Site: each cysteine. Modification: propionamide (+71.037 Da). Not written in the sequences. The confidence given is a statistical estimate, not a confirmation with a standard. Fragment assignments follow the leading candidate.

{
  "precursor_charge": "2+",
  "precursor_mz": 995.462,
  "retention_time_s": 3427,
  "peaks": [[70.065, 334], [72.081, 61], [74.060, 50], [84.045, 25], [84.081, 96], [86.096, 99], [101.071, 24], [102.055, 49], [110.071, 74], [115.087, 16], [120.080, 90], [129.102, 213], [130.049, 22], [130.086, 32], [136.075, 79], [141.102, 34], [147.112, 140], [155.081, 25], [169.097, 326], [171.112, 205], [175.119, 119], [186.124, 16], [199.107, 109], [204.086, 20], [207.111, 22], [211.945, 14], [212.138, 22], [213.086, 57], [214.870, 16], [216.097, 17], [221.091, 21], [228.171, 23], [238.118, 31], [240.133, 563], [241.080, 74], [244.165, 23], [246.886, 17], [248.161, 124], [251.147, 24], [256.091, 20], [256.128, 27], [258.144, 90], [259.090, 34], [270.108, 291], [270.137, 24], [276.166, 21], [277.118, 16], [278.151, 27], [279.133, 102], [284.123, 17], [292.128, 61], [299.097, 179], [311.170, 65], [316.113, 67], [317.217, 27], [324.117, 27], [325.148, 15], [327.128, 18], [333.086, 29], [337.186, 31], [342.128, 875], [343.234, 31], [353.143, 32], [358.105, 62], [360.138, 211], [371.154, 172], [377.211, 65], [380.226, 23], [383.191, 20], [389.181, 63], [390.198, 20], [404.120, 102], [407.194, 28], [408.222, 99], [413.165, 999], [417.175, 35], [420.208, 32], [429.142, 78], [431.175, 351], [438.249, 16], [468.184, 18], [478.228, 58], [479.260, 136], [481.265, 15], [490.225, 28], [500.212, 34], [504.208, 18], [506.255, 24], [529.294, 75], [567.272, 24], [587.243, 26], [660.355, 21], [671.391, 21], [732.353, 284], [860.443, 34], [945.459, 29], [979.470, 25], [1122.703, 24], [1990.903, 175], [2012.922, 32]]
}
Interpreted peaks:
* 70.065 = imm. P
* 732.353 = y6
* 171.112 = a2
* 371.154 = b4
* 175.119 = y1
* 199.107 = b2
* 84.081 = imm. K-NH3
* 120.080 = imm. F
* 136.075 = imm. Y
* 377.211 = y3
* 74.060 = a1
* 102.055 = imm. E
* 860.443 = y7
* 500.212 = b5-H2O
* 353.143 = b4-H2O
* 238.118 = b3-H2O
* 256.128 = b3
* 587.243 = b6-H2O
* 84.045 = imm. E-H2O
* 506.255 = y4
* 101.071 = imm. Q
* 276.166 = y2
Best hit: TPGDFSYAYQKPEETTR (confidence 99%)
Elemental formula: C88H128N22O31 | Calculated monoisotopic mass: 1988.9116 Da | Share of listed intensity explained: 22% | Backbone bonds with an ion: 9 of 16 | Residues whose order the peaks leave open: T1-P2, F5-Q10, P12-E13

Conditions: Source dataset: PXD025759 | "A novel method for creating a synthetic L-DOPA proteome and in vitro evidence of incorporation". The origin of the sample is Homo sapiens. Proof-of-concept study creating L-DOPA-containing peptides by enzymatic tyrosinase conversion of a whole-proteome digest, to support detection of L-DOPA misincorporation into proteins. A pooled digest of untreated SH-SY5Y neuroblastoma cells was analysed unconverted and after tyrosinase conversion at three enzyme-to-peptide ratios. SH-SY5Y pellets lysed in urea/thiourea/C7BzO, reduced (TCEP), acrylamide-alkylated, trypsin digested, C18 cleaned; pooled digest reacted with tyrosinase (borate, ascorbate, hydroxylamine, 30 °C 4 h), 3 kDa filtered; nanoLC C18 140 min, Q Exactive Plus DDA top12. Recorded for this sample: strain: SH-SY5Y; material: cell lysate tryptic digest (pooled, untreated cells); treatment: none (unconverted control digest); dose: none. Protein cleavage by trypsin.